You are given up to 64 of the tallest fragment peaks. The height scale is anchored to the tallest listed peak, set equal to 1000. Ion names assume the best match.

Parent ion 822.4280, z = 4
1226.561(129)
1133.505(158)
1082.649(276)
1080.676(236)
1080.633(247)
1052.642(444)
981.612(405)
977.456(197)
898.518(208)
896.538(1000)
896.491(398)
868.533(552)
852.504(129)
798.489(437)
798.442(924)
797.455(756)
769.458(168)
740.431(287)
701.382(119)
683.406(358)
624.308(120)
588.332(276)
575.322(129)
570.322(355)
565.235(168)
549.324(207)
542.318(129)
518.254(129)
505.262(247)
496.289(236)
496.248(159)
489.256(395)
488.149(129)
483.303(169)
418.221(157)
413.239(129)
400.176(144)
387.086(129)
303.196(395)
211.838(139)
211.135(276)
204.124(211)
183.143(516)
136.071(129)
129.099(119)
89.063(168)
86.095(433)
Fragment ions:
m/z 86.095: imm. L/I
m/z 204.124: y1
m/z 303.196: y2
m/z 418.221: y3
m/z 489.256: y4
m/z 496.289: b11-18^2+
m/z 570.322: b6
m/z 588.332: y5
m/z 683.406: b7
m/z 740.431: b8
m/z 769.458: a9
m/z 797.455: b9
m/z 798.442: y7
m/z 868.533: a10
m/z 896.538: b10
m/z 1052.642: a12
m/z 1080.633: b12
Peptide: RSGGIVIGGVIAPIFFATC[+57.0215]EDSGALPIVADVK[+57.0215]
Estimated probability: 0.30
Could also be: something unlisted (confidence 0.70)

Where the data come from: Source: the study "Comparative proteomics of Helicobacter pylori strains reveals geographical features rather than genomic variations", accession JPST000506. Sample conditions: organism: Helicobacter pylori. Proteins were proteolysed with trypsin.